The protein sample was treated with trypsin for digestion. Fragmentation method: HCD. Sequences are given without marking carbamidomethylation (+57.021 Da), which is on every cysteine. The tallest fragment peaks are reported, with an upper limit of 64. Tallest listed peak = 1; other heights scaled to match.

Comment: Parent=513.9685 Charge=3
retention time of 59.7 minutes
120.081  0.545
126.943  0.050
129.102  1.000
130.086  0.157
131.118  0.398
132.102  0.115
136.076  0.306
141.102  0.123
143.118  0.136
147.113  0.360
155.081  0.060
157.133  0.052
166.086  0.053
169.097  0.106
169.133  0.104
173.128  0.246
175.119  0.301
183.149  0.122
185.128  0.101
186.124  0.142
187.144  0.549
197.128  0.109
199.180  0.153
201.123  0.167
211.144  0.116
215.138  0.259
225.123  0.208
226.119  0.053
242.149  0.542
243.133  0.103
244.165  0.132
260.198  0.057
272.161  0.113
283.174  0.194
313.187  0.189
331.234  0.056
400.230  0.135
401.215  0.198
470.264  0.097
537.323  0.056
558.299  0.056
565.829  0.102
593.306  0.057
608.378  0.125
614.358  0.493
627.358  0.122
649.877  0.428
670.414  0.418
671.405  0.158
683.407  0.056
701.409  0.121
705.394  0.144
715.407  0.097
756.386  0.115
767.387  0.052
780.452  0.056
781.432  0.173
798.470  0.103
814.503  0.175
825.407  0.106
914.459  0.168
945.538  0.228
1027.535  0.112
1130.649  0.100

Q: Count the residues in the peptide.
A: Residue count: 14.

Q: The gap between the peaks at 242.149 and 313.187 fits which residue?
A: The residue mass of alanine (A) is 71.037, which matches the gap of 71.038.

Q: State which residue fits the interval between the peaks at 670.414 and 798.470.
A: Observed 128.056, residue mass 128.059, matched to glutamine (Q).

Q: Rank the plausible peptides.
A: LQAPGKFQPLEALK (very strong)

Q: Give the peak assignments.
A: 147.113 -> y1 | 260.198 -> y2 | 331.234 -> y3 | 670.414 -> y6 | 798.470 -> y7 | 945.538 -> y8 | 537.323 -> y9 2+ | 1130.649 -> y10 | 565.829 -> y10 2+ | 614.358 -> y11 2+ | 649.877 -> y12 2+ | 242.149 -> b2 | 313.187 -> b3 | 129.102 -> y1-H2O | 130.086 -> y1-NH3 | 780.452 -> y7-H2O | 705.394 -> y13-NH3 2+ | 225.123 -> b2-NH3 | 226.119 -> internal-APG | 283.174 -> internal-PGK | 558.299 -> internal-PGKFQ | 120.081 -> imm(F)

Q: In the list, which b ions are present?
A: b2 and b3.